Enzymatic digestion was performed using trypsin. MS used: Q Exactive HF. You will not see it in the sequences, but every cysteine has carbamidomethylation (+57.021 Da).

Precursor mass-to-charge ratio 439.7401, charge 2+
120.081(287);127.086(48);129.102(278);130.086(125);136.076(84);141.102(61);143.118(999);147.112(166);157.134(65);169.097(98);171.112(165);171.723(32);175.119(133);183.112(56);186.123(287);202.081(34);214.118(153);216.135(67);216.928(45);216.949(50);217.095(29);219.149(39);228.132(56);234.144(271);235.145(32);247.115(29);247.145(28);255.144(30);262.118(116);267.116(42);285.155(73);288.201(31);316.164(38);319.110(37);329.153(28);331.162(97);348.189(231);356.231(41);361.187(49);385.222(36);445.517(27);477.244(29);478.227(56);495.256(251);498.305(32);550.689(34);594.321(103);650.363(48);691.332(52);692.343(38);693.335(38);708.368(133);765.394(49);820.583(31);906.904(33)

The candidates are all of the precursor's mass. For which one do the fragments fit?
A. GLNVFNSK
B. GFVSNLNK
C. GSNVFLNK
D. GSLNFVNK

(A)
b and y ions matched in the spectrum: 8 for A, 1 for B, 1 for C and 1 for D.

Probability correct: 99%
Peak identities: {"120.08": "immonium F", "129.10": "y1-H2O", "130.09": "y1-NH3", "143.12": "a2", "147.11": "y1", "171.11": "b2", "186.12": "int(NV-CO)", "202.08": "int(NS)", "214.12": "int(NV)", "216.14": "y2-H2O", "219.15": "int(VF-CO)", "228.13": "int(LN)", "234.14": "y2", "247.15": "int(VF)", "262.12": "int(FN)", "285.16": "b3", "331.16": "y3-NH3", "348.19": "y3", "361.19": "int(NVF)", "477.24": "y4-H2O", "478.23": "y4-NH3", "495.26": "y4", "594.32": "y5", "708.37": "y6"}